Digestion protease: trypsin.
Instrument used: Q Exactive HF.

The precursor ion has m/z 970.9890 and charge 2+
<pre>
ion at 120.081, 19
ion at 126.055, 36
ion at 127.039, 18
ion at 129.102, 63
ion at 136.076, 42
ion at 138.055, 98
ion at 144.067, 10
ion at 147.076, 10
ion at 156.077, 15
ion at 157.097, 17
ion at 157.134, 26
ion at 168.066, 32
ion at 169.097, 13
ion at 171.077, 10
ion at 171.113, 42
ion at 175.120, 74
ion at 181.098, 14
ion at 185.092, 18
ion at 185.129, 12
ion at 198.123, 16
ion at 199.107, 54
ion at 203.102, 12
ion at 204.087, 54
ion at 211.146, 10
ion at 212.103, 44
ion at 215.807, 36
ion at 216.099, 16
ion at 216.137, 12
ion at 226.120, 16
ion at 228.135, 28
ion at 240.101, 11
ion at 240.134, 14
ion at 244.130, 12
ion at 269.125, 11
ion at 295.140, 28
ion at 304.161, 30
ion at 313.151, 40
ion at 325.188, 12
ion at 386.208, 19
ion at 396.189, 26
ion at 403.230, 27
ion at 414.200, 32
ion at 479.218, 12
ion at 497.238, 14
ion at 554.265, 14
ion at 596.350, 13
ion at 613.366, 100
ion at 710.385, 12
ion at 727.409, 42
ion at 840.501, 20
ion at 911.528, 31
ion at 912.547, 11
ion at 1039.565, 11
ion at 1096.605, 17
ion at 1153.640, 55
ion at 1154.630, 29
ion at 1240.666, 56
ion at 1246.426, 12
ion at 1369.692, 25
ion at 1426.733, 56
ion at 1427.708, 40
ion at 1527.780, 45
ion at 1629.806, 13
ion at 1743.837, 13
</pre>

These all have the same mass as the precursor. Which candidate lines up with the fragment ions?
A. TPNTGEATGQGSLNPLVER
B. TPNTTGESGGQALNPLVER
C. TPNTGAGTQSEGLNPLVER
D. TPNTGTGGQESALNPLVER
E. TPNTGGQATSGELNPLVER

B: TPNTTGESGGQALNPLVER.

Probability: 99%
Interpreted peaks: 175.120 (y1), 304.161 (y2), 403.230 (y3), 613.366 (y5), 727.409 (y6), 840.501 (y7), 911.528 (y8), 1096.605 (y10), 1153.640 (y11), 1240.666 (y12), 1369.692 (y13), 1426.733 (y14), 1527.780 (y15), 199.107 (b2), 313.151 (b3), 414.200 (b4), 386.208 (y3-NH3), 710.385 (y6-NH3), 181.098 (b2-H2O), 295.140 (b3-H2O), 396.189 (b4-H2O), 497.238 (b5-H2O), 554.265 (b6-H2O), 171.113 (a2), 157.134 (internal-AL-CO), 185.092 (internal-TT-H2O), 185.129 (internal-AL), 203.102 (internal-TT), 211.146 (internal-PL), 212.103 (internal-PN), 216.099 (internal-NT), 228.135 (internal-LN), 325.188 (internal-LNP)